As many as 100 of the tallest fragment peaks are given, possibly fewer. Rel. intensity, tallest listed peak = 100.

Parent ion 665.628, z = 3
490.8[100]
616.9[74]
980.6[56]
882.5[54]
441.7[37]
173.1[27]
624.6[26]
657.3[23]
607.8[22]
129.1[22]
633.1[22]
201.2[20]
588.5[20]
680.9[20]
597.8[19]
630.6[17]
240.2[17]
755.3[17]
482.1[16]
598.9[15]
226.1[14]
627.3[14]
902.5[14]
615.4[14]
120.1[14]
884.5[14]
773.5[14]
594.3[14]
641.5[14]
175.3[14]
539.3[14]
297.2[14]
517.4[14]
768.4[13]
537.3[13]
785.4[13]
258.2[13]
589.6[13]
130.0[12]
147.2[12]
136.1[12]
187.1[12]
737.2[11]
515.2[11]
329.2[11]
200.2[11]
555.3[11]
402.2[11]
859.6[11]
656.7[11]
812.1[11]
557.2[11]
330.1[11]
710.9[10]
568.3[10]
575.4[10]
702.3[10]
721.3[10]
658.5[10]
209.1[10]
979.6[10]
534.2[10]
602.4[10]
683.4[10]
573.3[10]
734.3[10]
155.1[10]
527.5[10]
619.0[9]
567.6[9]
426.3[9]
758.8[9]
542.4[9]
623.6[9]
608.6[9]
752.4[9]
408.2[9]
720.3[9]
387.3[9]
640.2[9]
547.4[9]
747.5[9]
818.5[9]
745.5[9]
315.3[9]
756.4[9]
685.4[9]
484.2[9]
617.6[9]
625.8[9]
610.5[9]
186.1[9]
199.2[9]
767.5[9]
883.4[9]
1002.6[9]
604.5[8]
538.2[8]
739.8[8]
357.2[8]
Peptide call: SLEEEGQELPQS(ph)ADVQR (confidence 99%)
Molecular formula: C78H128N23O36P | Bonds covered: 8 of 16 | Source protein: Nestin (NES, P48681) | Organism: Homo sapiens | Order not shown by the fragments: S1-L2, E3-Q7, P10-Q11, S12-A13, V15-Q16
Peak annotations:
175.3 y1 +R
402.2 y3 +VQ
517.4 y4 +D
755.3 y6 +S(ph)A
980.6 y8 +PQ
490.8 y8 2+
547.4 y9 2+ +L
201.2 b2 +SL
773.5 b7
902.5 b8 +E
882.5 y8-H3PO4
588.5 y5 or b5
756.4 y6 isotope

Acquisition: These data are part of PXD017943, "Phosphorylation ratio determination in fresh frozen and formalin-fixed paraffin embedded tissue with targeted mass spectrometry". The biological source of the sample is Homo sapiens. The sample: material: formalin-fixed paraffin-embedded brain tissue; clinical group: glioblastoma multiforme. MS used: Orbitrap Fusion Lumos. Low-resolution MS/MS; allow 0.5 m/z on fragment masses.